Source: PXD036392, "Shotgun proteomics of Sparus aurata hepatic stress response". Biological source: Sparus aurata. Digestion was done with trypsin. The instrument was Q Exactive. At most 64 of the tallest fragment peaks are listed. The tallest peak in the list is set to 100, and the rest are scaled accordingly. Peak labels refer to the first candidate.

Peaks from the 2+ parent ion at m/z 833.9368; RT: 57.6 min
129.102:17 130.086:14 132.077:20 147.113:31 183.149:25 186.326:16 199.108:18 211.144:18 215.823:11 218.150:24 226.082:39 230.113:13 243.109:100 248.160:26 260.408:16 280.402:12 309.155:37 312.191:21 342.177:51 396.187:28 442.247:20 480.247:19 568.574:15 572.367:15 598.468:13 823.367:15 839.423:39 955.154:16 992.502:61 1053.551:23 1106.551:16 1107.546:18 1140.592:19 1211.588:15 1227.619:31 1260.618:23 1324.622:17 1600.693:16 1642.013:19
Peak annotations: 147.113 -> y(1) | 248.160 -> y(2) | 839.423 -> y(7) | 1053.551 -> y(9) | 1140.592 -> y(10) | 1227.619 -> y(11) | 211.144 -> b(2) | 312.191 -> b(3) | 129.102 -> y(1)-H2O | 130.086 -> y(1)-NH3 | 183.149 -> a(2) | 342.177 -> int. NNI
Likeliest peptide: LPTQSSTLYSNNITK
Match probability: 0.99
Chemical formula: C72H119N19O26 | Precursor mass error: +1.0 ppm | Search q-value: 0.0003 | From protein: NAD(P) transhydrogenase, mitochondrial (NNT, A0A671Y162) | Order not fixed by the main ion series: L1-P2, T7-L8, Y9-I13